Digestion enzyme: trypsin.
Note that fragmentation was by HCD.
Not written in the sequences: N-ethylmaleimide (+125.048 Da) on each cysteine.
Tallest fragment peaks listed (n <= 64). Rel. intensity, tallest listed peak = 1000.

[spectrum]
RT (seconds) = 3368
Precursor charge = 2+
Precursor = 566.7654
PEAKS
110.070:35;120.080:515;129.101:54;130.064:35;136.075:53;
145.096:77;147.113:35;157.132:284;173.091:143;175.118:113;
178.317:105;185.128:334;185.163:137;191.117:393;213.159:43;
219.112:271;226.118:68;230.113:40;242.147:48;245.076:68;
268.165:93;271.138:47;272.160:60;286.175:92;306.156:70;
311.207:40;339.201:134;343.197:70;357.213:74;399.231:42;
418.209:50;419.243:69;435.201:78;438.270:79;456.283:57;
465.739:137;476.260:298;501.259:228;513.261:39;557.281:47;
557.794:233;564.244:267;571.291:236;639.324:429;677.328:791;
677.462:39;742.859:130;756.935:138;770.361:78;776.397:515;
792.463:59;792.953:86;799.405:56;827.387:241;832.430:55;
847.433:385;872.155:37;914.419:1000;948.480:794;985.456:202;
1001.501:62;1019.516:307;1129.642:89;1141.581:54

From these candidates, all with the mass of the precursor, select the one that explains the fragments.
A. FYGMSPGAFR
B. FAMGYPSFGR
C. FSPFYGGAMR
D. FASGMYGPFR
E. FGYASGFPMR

It is D, FASGMYGPFR. Match counts for b and y ions: 2 for A, 4 for B, 4 for C, 9 for D and 4 for E.

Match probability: 99%
Matched peaks:
120.08	imm F
136.08	imm Y
175.12	y1
191.12	a2
219.11	b2
419.24	y3
476.26	y4
639.32	y5
770.36	y6
827.39	y7
914.42	y8
985.46	y9
Probable second peptide in the scan: IATAVLEEMR [z=2] - b2 185.13, b3 286.18, y2 306.16, b4 357.21, y3 435.20, b5 456.28, y4 564.24, y5 677.33, y6 776.40, y7 847.43, y8 948.48, y9 1019.52